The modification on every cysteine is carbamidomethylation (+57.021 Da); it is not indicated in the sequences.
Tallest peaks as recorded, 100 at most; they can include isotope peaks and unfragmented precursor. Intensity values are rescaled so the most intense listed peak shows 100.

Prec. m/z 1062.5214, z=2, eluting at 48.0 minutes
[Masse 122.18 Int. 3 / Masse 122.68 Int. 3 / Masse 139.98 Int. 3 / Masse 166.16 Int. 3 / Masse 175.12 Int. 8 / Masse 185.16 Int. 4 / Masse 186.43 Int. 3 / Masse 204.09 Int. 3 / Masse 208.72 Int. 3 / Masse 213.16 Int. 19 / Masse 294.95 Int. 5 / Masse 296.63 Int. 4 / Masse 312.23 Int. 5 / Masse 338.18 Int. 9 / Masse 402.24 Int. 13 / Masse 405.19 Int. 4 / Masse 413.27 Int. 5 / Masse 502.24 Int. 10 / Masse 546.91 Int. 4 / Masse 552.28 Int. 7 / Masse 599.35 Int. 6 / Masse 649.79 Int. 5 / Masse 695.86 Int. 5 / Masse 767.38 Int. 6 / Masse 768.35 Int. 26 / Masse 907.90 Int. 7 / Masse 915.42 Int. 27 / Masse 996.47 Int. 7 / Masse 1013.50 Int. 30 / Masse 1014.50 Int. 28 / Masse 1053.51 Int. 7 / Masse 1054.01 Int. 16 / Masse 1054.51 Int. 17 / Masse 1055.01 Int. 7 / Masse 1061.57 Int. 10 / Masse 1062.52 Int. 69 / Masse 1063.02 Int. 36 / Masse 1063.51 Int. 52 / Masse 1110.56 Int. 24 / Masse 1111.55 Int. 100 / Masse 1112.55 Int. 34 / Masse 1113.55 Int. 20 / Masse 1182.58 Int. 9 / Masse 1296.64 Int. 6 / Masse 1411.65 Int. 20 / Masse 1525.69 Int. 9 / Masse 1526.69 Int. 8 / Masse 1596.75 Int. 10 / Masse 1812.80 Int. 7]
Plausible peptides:
1) VLVTDANDNAPVFSQ[Deamidated]DVYR - 99%
Chemical formula: C93H142N24O33
Intensity explained: 76%
Source protein: Protocadherin gamma-B4 (PCDHGB4, Q9UN71)
Taxon: Homo sapiens
Neutral mass: 2123.028 Da
Order not fixed by the main ion series: V1-L2, S14-Q15, D16-V17
Peak identities:
mz,ion
175.12,y1+
338.18,y2+
552.28,y4+
768.35,y6+
915.42,y7+
1111.55,y9+
1182.58,y10+
1296.64,y11+
1411.65,y12+
1525.69,y13+
1596.75,y14+
1812.80,y16+
213.16,b2+
312.23,b3+
413.27,b4+
599.35,b6+
1013.50,b10+
1110.56,b11+
996.47,b10-NH3+
185.16,a2+
1053.51,p-H2O++
1054.01,p-NH3++
1062.52,p++
1054.51,p-NH3++ isotope
1055.01,p-NH3++ 2nd isotope
1063.02,p++ isotope
1112.55,y9+ isotope
1113.55,y9+ 2nd isotope
1526.69,y13+ isotope

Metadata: Sample species: Homo sapiens. Which fragmentation method? HCD.